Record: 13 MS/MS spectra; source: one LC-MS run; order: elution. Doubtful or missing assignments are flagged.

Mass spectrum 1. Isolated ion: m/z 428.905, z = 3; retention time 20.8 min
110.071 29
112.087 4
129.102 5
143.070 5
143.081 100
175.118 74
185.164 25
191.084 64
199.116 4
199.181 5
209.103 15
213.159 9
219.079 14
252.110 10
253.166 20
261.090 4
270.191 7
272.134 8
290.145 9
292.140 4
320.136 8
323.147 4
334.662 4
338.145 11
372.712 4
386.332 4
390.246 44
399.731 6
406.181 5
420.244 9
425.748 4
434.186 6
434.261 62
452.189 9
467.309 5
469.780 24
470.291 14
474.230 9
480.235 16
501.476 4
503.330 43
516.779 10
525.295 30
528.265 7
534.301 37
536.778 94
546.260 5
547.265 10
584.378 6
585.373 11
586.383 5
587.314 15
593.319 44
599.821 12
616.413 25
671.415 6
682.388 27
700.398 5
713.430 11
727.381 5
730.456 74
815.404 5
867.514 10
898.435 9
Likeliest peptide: VLLQERGAQDR (99%)
Chemical formula: C53H93N19O18 | Cleavages seen: 6 of 10 | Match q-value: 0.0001 | Residues the ladder does not order: Q4-R6, G7-Q9
Annotation:
immonium R-NH3 112.087
y1 175.118
a2 185.164
b2 213.159
y2-H2O 272.134
y2 290.145
y8++ 480.235
y9-NH3++ 528.265
y9++ 536.778
y5 546.260
y10++ 593.319

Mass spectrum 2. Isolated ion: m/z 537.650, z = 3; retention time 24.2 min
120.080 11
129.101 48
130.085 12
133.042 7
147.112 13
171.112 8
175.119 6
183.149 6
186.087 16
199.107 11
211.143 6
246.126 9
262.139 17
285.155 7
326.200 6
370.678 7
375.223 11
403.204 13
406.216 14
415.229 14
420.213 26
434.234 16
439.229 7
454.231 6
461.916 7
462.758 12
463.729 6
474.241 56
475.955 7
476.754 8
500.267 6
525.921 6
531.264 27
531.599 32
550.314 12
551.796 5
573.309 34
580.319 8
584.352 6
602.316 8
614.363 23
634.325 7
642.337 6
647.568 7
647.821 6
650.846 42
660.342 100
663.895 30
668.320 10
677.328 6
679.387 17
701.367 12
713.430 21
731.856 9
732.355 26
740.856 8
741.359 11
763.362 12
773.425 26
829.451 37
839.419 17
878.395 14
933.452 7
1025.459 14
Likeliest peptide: GQVVKIIRPSETAGR (90%)
Chemical formula: C69H123N23O21 | Cleavages seen: 5 of 14 | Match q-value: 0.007 | Residues the ladder does not order: G1-Q2, I6-G14
Annotation:
y1 175.119
b2 186.087
b3 285.155
y13+++ 475.955
y10++ 550.314
y11++ 614.363
y12++ 663.895
y13++ 713.430

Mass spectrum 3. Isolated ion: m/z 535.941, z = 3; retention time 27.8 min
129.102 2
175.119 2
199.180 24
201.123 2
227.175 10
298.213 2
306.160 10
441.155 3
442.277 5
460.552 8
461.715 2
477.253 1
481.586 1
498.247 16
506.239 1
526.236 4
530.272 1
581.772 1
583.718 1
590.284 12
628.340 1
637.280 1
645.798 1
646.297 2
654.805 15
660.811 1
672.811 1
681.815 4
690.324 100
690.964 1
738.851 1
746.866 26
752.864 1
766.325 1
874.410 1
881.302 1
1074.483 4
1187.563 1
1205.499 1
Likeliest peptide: LLAEKEREMAEMR (99%)
Chemical formula: C66H116N20O22S2 | Cleavages seen: 11 of 12 | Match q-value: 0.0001 | Residues the ladder does not order: A10-E11
Annotation:
y1 175.119
a2 199.180
b2 227.175
b3 298.213
y2 306.160
y11+++ 460.552
y7++ 461.715
y12+++ 498.247
y4 506.239
y8++ 526.236
y9-NH3++ 581.772
y9++ 590.284
y5 637.280
y10-H2O++ 645.798
y10-NH3++ 646.297
y10++ 654.805
y11-NH3++ 681.815
y11++ 690.324
y12++ 746.866
y6 766.325

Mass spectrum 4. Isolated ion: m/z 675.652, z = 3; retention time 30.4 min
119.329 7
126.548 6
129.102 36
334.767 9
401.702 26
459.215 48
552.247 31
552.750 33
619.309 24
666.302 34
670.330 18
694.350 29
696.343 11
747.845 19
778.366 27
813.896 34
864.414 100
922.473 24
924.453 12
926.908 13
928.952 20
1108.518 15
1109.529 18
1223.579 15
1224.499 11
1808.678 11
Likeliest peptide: RRPYNDDADIDYINER (90%)
Chemical formula: C85H129N27O31 | Cleavages seen: 5 of 15 | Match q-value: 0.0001 | Residues the ladder does not order: R1-D6, A8-D9, I10-D11, I13-R16
Annotation:
b6++ 401.702
b7++ 459.215
b9++ 552.247
b9++ M+1 552.750
b11++ 666.302
b5-NH3 670.330
y5 694.350
b12++ 747.845
y7 922.473
y9 1108.518
y9 M+1 1109.529

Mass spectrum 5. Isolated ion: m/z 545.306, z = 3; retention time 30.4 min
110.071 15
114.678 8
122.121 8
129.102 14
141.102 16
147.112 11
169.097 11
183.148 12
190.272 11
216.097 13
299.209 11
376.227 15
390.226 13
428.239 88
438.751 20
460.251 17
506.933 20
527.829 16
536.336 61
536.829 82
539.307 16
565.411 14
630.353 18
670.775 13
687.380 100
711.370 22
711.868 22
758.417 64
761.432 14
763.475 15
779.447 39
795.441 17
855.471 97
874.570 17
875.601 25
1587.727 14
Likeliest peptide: HSKLLAEPAGGLVGER (90%)
Chemical formula: C71H120N22O22 | Cleavages seen: 5 of 15 | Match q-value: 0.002 | Residues the ladder does not order: H1-E7, G11-L12, V13-R16
Annotation:
immonium H 110.071
int. PA-CO 141.102
int. PA 169.097
b7++ 390.226
y9++ 428.239
b8++ 438.751
y4 460.251
prec-H2O+++ 539.307
y6 630.353
y7 687.380
y8 758.417
b7-H2O 761.432
b7 779.447
y9 855.471

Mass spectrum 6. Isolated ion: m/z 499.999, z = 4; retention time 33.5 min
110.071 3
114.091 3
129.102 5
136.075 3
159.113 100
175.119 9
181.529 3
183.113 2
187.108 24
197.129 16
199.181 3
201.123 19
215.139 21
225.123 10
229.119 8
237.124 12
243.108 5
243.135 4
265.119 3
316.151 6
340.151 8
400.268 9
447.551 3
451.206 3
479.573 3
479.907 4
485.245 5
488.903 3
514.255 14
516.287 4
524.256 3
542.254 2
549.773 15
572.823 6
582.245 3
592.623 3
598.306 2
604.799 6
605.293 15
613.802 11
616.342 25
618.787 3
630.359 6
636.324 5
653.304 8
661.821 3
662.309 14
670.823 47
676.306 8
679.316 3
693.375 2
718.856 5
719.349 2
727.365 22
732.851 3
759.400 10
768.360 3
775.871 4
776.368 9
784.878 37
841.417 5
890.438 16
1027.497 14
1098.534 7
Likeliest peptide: SVELDLNQAHMEETPKR (99%)
Chemical formula: C83H137N25O30S | Cleavages seen: 13 of 16 | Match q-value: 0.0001 | Residues the ladder does not order: S1-V2, E13-T14, P15-K16
Annotation:
immonium H 110.071
a2 159.113
y1 175.119
b2 187.108
int. VE-CO 201.123
int. EL-CO 215.139
int. EL-H2O 225.123
int. VE 229.119
int. NQ 243.108
int. EL 243.135
b3 316.151
y3 400.268
y11+++ 447.551
int. NQAH 451.206
y12+++ 485.245
y8++ 514.255
y9++ 549.773
y10-H2O++ 604.799
y10-NH3++ 605.293
y10++ 613.802
y5 630.359
y11-H2O++ 661.821
y11-NH3++ 662.309
y11++ 670.823
y12-NH3++ 718.856
y12++ 727.365
y6 759.400
y13-H2O++ 775.871
y13-NH3++ 776.368
y13++ 784.878
y14++ 841.417
y7 890.438
y8 1027.497
y9 1098.534

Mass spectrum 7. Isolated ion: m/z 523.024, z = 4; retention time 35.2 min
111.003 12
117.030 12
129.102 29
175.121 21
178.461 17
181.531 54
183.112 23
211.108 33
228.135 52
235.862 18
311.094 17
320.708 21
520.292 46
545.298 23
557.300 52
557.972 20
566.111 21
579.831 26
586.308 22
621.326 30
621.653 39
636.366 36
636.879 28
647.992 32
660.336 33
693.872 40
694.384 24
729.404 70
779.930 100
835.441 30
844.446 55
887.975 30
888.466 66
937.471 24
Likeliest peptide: LNSSETADLLKEKDEQIR (99%)
Chemical formula: C87H149N25O34 | Cleavages seen: 11 of 17 | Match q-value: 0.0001 | Residues the ladder does not order: L1-N2, L10-K13, E15-I17
Annotation:
y1 175.121
b2-NH3 211.108
b2 228.135
y13+++ 520.292
y4 545.298
y9++ 579.831
y16+++ 621.326
y10++ 636.366
y5 660.336
y11++ 693.872
y12++ 729.404
y13++ 779.930
y14-H2O++ 835.441
y14++ 844.446
y15++ 887.975

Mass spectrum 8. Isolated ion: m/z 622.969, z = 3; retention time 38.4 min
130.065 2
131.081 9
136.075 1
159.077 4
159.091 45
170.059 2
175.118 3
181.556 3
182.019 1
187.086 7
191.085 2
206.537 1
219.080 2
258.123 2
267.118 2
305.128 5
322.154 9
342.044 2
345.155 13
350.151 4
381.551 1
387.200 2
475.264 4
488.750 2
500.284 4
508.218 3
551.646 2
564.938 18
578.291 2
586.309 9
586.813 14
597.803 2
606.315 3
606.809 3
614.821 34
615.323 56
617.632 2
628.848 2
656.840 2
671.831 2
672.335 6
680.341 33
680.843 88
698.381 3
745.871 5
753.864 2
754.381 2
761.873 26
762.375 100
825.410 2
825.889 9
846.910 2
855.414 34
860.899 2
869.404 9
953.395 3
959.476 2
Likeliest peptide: SAWYMGPVSRQEAQTR (90%)
Chemical formula: C80H123N25O25S | Cleavages seen: 7 of 15 | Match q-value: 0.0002 | Residues the ladder does not order: S1-A2, P7-E12, A13-T15
Annotation:
a2 131.081
immonium Y 136.075
b2 159.077
immonium W 159.091
y1 175.118
b3 345.155
y3-NH3 387.200
y4 475.264
b4 508.218
y10++ 586.309
y11-NH3++ 606.315
y11++ 614.821
y12-NH3++ 671.831
y12++ 680.341
y13++ 761.873

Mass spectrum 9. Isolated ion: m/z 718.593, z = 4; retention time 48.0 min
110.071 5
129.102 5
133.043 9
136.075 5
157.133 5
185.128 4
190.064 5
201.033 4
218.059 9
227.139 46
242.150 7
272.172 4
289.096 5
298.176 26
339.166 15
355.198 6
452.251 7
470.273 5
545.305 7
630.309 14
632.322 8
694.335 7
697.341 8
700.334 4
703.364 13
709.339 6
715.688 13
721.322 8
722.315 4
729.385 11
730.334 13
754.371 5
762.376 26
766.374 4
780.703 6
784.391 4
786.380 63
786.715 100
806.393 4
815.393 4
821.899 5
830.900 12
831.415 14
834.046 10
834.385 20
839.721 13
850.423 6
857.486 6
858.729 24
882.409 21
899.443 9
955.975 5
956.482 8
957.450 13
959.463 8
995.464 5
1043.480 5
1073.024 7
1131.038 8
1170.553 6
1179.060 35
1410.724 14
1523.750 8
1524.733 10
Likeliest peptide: (+42.01)-ALAGC(+57.02)PDSFLHHPYYQDKVEQTPR (99%)
Chemical formula: C128H187N35O39S | Cleavages seen: 13 of 23 | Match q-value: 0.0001 | Residues the ladder does not order: A1-L2, P6-D7, S8-F9, P13-Y14, Y15-D17, V19-T22, P23-R24
Annotation:
immonium H 110.071
immonium C(cam) 133.043
immonium Y 136.075
int. LA-CO 157.133
int. LA 185.128
int. GC(+57.02)-CO 190.064
int. GC(+57.02) 218.059
b2 227.139
int. LAG 242.150
y2 272.172
int. AGC(+57.02) 289.096
b3 298.176
b4 355.198
y10++ 632.322
y17+++ 715.688
y6 729.385
y12++ 762.376
y19+++ 786.380
y19+++ M+1 786.715
y13-H2O++ 821.899
y13++ 830.900
y20+++ 839.721
y7 857.486
y21+++ 858.729
y22+++ 882.409
y14++ 899.443
y15++ 955.975
y15++ M+1 956.482
y17++ 1073.024
y19-NH3++ 1170.553
y19++ 1179.060
y12 1523.750

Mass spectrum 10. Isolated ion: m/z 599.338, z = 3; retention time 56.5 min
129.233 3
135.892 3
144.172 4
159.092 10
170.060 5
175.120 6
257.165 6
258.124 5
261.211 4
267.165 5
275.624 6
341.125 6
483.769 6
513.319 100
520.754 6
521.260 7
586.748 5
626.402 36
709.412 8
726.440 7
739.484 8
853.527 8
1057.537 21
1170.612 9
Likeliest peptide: WAGKGLLGC(+57.02)NIIPLQR (90%)
Chemical formula: C81H134N24O20S | Cleavages seen: 7 of 15 | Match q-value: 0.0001 | Residues the ladder does not order: W1-A2, G3-L7, G8-C9, P13-Q15
Annotation:
immonium W 159.092
y1 175.120
y4++ 257.165
b2 258.124
y4 513.319
b10-NH3++ 520.754
b10-NH3++ M+1 521.260
y5 626.402
b7-NH3 709.412
b7 726.440
y6 739.484
y7 853.527
b10 1057.537
b11 1170.612

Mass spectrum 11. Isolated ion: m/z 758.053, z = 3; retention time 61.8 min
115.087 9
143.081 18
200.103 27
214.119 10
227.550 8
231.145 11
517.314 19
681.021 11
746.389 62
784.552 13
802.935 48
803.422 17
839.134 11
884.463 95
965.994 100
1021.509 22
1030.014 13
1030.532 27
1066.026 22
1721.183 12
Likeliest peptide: AAAQYYLGNFRSALNDVTAAR (90%)
Chemical formula: C100H154N30O31 | Cleavages seen: 7 of 20 | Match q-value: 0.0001 | Residues the ladder does not order: L7-L14, N15-D16, V17-R21
Annotation:
a2 115.087
b2 143.081
int. AQ 200.103
b3 214.119
y5 517.314
y7 746.389
y15++ 802.935
y16++ 884.463
y17++ 965.994
y18-NH3++ 1021.509
y18++ 1030.014

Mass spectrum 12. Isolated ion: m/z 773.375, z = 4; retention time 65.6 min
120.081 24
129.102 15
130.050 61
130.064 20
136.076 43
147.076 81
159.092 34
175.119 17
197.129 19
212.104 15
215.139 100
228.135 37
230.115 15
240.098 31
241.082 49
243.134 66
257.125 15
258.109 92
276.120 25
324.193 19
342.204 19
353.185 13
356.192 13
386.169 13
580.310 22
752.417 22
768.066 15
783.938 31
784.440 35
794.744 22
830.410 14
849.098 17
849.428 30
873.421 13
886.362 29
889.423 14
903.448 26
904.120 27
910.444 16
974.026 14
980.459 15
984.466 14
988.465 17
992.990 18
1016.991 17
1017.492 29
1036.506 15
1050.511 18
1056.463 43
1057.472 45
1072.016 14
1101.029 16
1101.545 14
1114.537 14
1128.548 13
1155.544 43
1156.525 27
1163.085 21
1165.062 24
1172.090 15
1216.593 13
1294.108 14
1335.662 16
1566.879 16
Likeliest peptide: EIVQQLIDEYHAATRPDYISWGTQEQ (90%)
Chemical formula: C137H204N36O46 | Cleavages seen: 7 of 25 | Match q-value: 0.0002 | Residues the ladder does not order: E1-I2, Q4-Y18, W21-Q24
Annotation:
y1-NH3 130.050
immonium Y 136.076
y1 147.076
immonium W 159.092
a2 215.139
b2 243.134
y2-H2O 258.109
y2 276.120
b3-H2O 324.193
b3 342.204
int. VQQ 356.192
y3-H2O 386.169
b5-H2O 580.310
b18++ 1072.016
b19++ 1128.548
b20-H2O++ 1163.085
b20++ 1172.090
b23-NH3++ 1335.662

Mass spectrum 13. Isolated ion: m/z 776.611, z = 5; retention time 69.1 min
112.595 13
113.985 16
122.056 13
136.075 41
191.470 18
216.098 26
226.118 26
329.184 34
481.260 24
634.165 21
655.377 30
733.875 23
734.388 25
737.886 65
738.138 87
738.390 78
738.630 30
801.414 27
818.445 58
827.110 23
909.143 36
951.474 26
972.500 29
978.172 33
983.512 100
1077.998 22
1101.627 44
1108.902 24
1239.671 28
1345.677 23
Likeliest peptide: TNLIVNYLPQNMTQDELRSLFSSIGEVESAKLIR (60%); or anything else (40%)
Annotation:
immonium Y 136.075
b2 216.098
b3 329.184
b6 655.377
b7-NH3 801.414
b7 818.445
y26+++ 983.512
y10 1101.627
y22++ 1239.671

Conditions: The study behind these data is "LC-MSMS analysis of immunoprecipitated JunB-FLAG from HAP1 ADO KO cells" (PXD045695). The biological material was derived from Homo sapiens. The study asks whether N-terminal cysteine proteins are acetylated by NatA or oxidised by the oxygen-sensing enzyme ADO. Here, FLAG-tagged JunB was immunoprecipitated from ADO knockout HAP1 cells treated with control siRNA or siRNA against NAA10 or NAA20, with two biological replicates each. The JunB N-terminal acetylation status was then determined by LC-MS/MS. Conditions of this sample: strain: HAP1; material: cells; genotype: ADO knockout, transfected with JUNB-FLAG plasmid; health: chronic myelogenous leukemia derived cell line; treatment: non-targeting control siRNA; dose: 25 nM siRNA; medium: IMDM; extract: JUNB-FLAG immunoprecipitation (Flag-Trap), Arg-C digest. Spectra were recorded on Orbitrap Eclipse using HCD fragmentation.